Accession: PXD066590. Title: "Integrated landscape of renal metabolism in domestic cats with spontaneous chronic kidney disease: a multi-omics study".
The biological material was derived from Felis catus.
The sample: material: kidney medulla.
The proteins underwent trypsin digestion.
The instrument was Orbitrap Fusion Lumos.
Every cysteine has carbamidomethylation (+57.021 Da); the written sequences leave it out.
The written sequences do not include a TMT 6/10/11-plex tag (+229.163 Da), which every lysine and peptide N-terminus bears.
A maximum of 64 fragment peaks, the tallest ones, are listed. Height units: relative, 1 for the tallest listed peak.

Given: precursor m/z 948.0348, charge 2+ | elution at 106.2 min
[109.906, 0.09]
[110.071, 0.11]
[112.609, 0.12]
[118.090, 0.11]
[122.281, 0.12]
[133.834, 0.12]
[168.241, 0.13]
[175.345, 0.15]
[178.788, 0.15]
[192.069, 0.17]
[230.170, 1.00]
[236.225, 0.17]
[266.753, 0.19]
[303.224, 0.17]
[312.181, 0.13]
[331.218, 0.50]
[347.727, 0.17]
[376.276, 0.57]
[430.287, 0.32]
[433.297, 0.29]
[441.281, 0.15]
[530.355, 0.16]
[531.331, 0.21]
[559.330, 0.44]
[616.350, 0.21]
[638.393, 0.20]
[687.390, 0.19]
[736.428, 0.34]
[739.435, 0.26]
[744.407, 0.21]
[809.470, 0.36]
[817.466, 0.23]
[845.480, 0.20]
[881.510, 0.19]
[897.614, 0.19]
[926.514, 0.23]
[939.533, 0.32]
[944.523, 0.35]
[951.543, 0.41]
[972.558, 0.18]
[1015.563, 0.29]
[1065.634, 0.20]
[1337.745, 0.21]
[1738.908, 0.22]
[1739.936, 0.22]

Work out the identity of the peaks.
376.276: y1+ +K
433.297: y2+ +G
809.470: y6+
951.543: y8+ +AA
331.218: b1+ +T
430.287: b2+ +V
559.330: b3+ +E
616.350: b4+ +G
687.390: b5+ +A
744.407: b6+ +G
944.523: b8+ +SI
1015.563: b9+ +A
926.514: b8-H2O+
303.224: a1+
531.331: a3+
230.170: intact tag

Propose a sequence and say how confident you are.
TVEGAGSIAAATGFGK
Confidence: almost certain, 99%
Lower-ranked matches: none in contention

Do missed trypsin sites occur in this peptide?
No.

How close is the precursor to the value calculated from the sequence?
The calculated value is m/z 948.0356, and the resulting error is -0.8 ppm.

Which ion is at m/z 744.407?
The signal at m/z 744.407 corresponds to b6+, namely the first 6 residues (TVEGAG), charge 1+.